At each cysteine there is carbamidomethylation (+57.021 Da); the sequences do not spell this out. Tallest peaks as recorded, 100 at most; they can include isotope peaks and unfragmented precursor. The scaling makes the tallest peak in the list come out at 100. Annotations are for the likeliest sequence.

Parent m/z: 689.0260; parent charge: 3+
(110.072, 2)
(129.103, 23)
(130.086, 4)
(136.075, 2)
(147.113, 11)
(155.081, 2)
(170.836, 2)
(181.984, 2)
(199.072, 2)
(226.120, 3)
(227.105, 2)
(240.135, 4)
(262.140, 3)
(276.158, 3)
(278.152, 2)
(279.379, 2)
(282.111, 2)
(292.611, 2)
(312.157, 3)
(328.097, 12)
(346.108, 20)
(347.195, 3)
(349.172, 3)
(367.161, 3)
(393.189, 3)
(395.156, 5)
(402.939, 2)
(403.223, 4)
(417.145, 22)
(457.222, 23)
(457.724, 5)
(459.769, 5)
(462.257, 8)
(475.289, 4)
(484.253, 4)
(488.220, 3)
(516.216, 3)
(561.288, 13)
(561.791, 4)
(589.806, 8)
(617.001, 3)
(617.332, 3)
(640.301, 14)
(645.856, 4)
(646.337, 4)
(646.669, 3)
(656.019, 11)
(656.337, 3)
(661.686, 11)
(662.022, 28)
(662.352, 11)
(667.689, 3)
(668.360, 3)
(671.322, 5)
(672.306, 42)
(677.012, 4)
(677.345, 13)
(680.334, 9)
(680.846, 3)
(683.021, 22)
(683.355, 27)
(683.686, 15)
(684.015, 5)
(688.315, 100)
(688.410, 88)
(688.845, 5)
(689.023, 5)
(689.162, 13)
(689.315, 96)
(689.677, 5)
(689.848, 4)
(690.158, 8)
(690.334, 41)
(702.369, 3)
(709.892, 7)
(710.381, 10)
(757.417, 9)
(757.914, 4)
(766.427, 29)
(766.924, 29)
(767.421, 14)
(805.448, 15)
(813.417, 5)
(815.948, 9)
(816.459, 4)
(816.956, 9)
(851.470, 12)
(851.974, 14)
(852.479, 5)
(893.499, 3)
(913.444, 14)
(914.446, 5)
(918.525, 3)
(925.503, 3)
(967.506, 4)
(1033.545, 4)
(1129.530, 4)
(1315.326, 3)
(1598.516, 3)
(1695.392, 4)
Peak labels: 147.113 y1 +K | 276.158 y2 +E | 347.195 y3 +A | 475.289 y4 +K | 805.448 y7 +SDK | 403.223 y7^2 | 918.525 y8 +I | 459.769 y8^2 | 1033.545 y9 +D | 709.892 y12^2 +EKQ | 766.427 y13^2 +L | 815.948 y14^2 +V | 851.470 y15^2 +A | 617.001 y16^3 +M(ox) | 129.103 y1-H2O | 130.086 y1-NH3 | 757.417 y13-H2O^2 | 199.072 b2-H2O | 346.108 b3-H2O | 417.145 b4-H2O | 516.216 b5-H2O | 1129.530 b10-H2O | 667.689 precursor-CH4SO^3 | 683.021 precursor-H2O^3 | 689.023 precursor^3 | 617.332 y16^3 13C | 683.355 precursor-H2O^3 13C | 683.686 precursor-H2O^3 13C2 | 684.015 precursor-H2O^3 13C3 | 757.914 y13-H2O^2 13C | 766.924 y13^2 13C | 767.421 y13^2 13C2 | 851.974 y15^2 13C | 852.479 y15^2 13C2
Match: ESM(ox)AVLEKQDISDKKAEK (confidence 99%)
PTMs: oxidation on M3; Formula: C86H149N23O33S; Monoisotopic mass: 2064.0409 Da; Precursor error: +7.4 ppm; Share of listed intensity explained: 32%; Taxon: Homo sapiens

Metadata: The sample was sourced from Homo sapiens. The digest was prepared with trypsin. Tandem mass spectra were obtained by HCD.